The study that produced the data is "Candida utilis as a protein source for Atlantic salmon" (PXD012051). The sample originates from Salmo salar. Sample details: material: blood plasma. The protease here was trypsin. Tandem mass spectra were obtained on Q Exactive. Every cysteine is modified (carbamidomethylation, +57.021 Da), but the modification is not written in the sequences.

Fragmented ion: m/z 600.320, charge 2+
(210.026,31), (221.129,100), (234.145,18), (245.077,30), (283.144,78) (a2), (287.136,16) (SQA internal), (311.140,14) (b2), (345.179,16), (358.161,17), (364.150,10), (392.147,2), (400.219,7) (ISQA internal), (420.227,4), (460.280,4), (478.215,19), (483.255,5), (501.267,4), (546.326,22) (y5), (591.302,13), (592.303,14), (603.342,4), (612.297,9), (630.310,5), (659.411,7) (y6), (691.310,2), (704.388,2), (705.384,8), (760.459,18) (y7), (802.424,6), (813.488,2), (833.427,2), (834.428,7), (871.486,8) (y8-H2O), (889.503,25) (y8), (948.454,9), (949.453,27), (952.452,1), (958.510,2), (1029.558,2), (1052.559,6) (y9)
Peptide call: FYETISQAIK
Conf.: 99%
Modified residues: none; Bonds covered: 5 of 9; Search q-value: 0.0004; From protein: Apolipoprotein A-I (APOA1, B5XBH3); Residues: 252-261; Species: Salmo salar; Observed mass: 1198.625 Da